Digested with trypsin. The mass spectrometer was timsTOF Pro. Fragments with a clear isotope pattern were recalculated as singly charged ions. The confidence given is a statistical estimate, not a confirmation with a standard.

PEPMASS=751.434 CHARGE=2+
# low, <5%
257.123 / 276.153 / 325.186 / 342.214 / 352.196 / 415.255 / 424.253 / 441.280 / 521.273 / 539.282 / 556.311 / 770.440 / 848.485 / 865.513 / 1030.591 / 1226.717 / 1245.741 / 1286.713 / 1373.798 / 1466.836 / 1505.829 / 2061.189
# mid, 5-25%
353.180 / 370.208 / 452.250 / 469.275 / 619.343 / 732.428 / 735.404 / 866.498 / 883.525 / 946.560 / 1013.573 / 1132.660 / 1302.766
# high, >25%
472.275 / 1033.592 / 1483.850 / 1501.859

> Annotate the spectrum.
y2 (276.153), y4 (472.275), y5 (619.343), y6 (732.428), y7 (946.560), y8 (1033.592), y9 (1132.660), y10 (1245.741), y11 (1302.766), y12 (1373.798), b3 (257.123), b4 (370.208), b5 (469.275), b6 (556.311), b7 (770.440), b8 (883.525), b9 (1030.591), b11 (1226.717), b4-H2O (352.196), b4-NH3 (353.180), b5-NH3 (452.250), b6-NH3 (539.282), b8-H2O (865.513), b8-NH3 (866.498), b9-NH3 (1013.573), a4 (342.214), a5 (441.280), prec (1501.859), int(SK[hydroxyisobutyryl]I) (415.255)

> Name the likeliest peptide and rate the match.
QAGLVSK[hydroxyisobutyryl]IFPVEK (confidence 0.90)

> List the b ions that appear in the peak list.
b3, b4, b5, b6, b7, b8, b9 and b11.

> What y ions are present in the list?
y2, y4, y5, y6, y7, y8, y9, y10, y11 and y12.